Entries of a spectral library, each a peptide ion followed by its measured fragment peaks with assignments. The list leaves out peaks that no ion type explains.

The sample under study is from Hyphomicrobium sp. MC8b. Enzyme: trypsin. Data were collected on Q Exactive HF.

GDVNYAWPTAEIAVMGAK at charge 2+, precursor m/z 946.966
* 136.076   88 = imm(Y)
* 147.113   10 = y1
* 159.092   14 = imm(W)
* 171.112   4 = internal AV
* 199.108   11 = internal PT
* 201.123   3 = y2-NH3
* 207.113   25 = internal YA-CO
* 214.118   17 = internal VN
* 235.107   15 = internal YA
* 250.119   9 = internal NY-CO
* 258.125   4 = internal AW
* 272.125   5 = b3
* 275.172   8 = y3
* 278.114   27 = internal NY
* 349.151   15 = internal NYA
* 377.184   9 = internal VNY
* 386.169   4 = b4
* 399.187   18 = internal PTAE
* 406.216   16 = y4
* 505.282   13 = y5
* 512.273   14 = internal PTAEI
* 549.230   8 = b5
* 576.320   19 = y6
* 583.310   32 = internal PTAEIA
* 603.233   4 = b6-NH3
* 620.265   8 = b6
* 689.401   9 = y7
* 789.321   8 = b7-NH3
* 818.446   5 = y8
* 889.492   5 = y9
* 990.526   4 = y10
* 1069.566   4 = y11-H2O
* 1087.584   100 = y11
* 1273.659   28 = y12
* 1344.696   16 = y13
Certainty: 99%

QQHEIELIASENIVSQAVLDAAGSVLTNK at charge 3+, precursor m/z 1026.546
* 216.098   22 = internal SQ
* 217.081   18 = internal SE
* 244.093   23 = internal EN
* 261.156   41 = y2
* 287.135   30 = internal SQA
* 331.124   34 = internal SEN
* 362.203   66 = y3
* 386.204   22 = internal VSQA
* 402.160   32 = internal ASEN
* 475.289   59 = y4
* 496.264   17 = b8 2+
* 506.202   18 = b4-NH3
* 531.781   15 = b9 2+
* 566.293   15 = b10-H2O 2+
* 574.357   21 = y5
* 619.283   21 = b5-NH3
* 630.817   15 = b11-H2O 2+
* 636.306   20 = b5
* 661.398   27 = y6
* 687.834   20 = b12-H2O 2+
* 696.839   26 = b12 2+
* 718.408   75 = y7
* 744.372   15 = b13-H2O 2+
* 744.871   24 = b13-NH3 2+
* 745.373   26 = b13-NH3 2+ M+1
* 748.324   39 = b6-NH3
* 753.384   17 = b13 2+
* 765.349   31 = b6
* 789.446   46 = y8
* 860.473   63 = y9
* 861.412   43 = b7-NH3
* 878.437   76 = b7
* 937.467   14 = b17-NH3 2+
* 973.506   23 = b8-H2O
* 974.500   39 = b8-NH3
* 975.506   100 = y10
* 991.521   88 = b8
* 1044.540   13 = b9-H2O
* 1045.541   26 = b9-NH3
* 1062.549   74 = b9
* 1088.591   92 = y11
* 1187.662   60 = y12
* 1258.693   44 = y13
* 1261.621   16 = b11-NH3
* 1369.727   13 = y14-NH3
* 1374.648   14 = b12-H2O
* 1375.655   23 = b12-NH3
* 1392.684   14 = b12
* 1473.796   45 = y15
* 1488.729   15 = b13-NH3
* 1505.752   14 = b13
* 1572.864   28 = y16
* 1604.799   14 = b14
Certainty: 99%

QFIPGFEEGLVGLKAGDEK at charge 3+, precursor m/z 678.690
* 147.113   36 = y1
* 155.081   43 = internal PG
* 177.102   16 = internal GF-CO
* 205.096   6 = internal GF
* 248.139   100 = a2
* 258.119   47 = b2-H2O
* 276.130   53 = b2
* 277.118   13 = internal FE
* 302.149   31 = internal PGF
* 371.207   25 = b3-H2O
* 372.192   23 = b3-NH3
* 389.218   46 = b3
* 431.193   37 = internal PGFE
* 448.201   18 = y4
* 501.231   6 = y5-H2O
* 519.240   45 = y5
* 560.232   21 = internal PGFEE
* 617.258   13 = internal PGFEEG
* 647.338   39 = y6
* 760.416   7 = y7
* 799.418   6 = y8-H2O
* 801.394   7 = b7-H2O
* 817.442   78 = y8
* 823.416   17 = y16 2+
* 916.509   38 = y9
* 987.455   16 = b9-H2O
* 1029.584   7 = y10
* 1086.620   37 = y11
* 1100.529   7 = b10-H2O
* 1198.630   6 = y12-NH3
* 1215.648   20 = y12
* 1344.691   7 = y13
Certainty: 99%

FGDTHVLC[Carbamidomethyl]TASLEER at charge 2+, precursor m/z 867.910
* 120.081   9 = imm(F)
* 159.077   1 = internal AS
* 175.119   20 = y1
* 209.140   10 = internal HV-CO
* 211.120   2 = internal TH-CO
* 237.135   10 = internal HV
* 239.114   17 = internal TH
* 287.138   1 = y2-NH3
* 304.161   20 = y2
* 320.126   5 = b3
* 338.182   11 = internal THV
* 354.142   2 = internal DTH
* 411.164   2 = internal GDTH
* 433.206   2 = y3
* 453.209   1 = internal DTHV
* 530.237   23 = a5
* 540.217   10 = b5-H2O
* 558.231   26 = b5
* 629.305   16 = a6
* 633.324   5 = y5
* 639.288   2 = b6-H2O
* 657.301   20 = b6
* 657.826   5 = y11 2+
* 704.357   7 = y6
* 708.345   2 = y12 2+
* 742.394   2 = a7
* 770.384   7 = b7
* 805.408   13 = y7
* 930.424   2 = b8
* 948.422   2 = y8-NH3
* 965.435   39 = y8
* 1078.520   100 = y9
* 1177.587   55 = y10
* 1314.656   10 = y11
Certainty: 99%

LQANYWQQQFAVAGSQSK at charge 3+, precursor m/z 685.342
* 143.118   8 = internal AV-CO
* 147.112   20 = y1
* 159.091   54 = imm(W)
* 171.112   14 = internal AV
* 186.087   18 = internal AN
* 198.086   8 = internal SQ-H2O
* 216.097   22 = internal SQ
* 219.113   7 = internal FA
* 225.123   21 = y4 2+
* 234.144   35 = y2
* 242.149   84 = b2
* 257.123   18 = internal QQ
* 313.185   22 = b3
* 315.143   20 = internal WQ
* 344.193   15 = y3-H2O
* 345.176   23 = y3-NH3
* 349.151   20 = internal ANY
* 350.148   9 = internal YW
* 385.180   7 = internal QQQ
* 427.228   15 = b4
* 449.235   27 = y4
* 464.191   7 = internal NYW
* 488.243   7 = y5-H2O
* 506.256   77 = y5
* 562.297   8 = a5
* 577.293   100 = y6
* 590.292   36 = b5
* 676.362   59 = y7
* 747.399   61 = y8
* 776.369   15 = b6
* 894.467   40 = y9
* 904.432   7 = b7
* 1005.497   9 = y10-NH3
* 1022.528   8 = y10
Certainty: 99%

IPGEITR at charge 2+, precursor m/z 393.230
* 70.066   100 = imm(P)
* 74.061   2 = imm(T)
* 84.045   5 = imm(E-H2O)
* 86.097   92 = imm(L/I)
* 102.055   5 = imm(E)
* 112.087   4 = imm(R-NH3)
* 127.087   2 = internal PG-CO
* 155.082   11 = internal PG
* 158.092   5 = y1-NH3
* 175.119   22 = y1
* 183.149   2 = a2
* 197.129   5 = internal IT-H2O
* 215.139   11 = internal IT
* 243.135   2 = internal EI
* 259.140   7 = y2-NH3
* 276.166   5 = y2
* 284.125   7 = internal PGE
* 336.687   21 = y6 2+
* 389.251   12 = y3
* 518.296   10 = y4
* 557.299   1 = y5-H2O
* 558.293   1 = y5-NH3
* 575.315   55 = y5
* 672.366   10 = y6
Certainty: 99%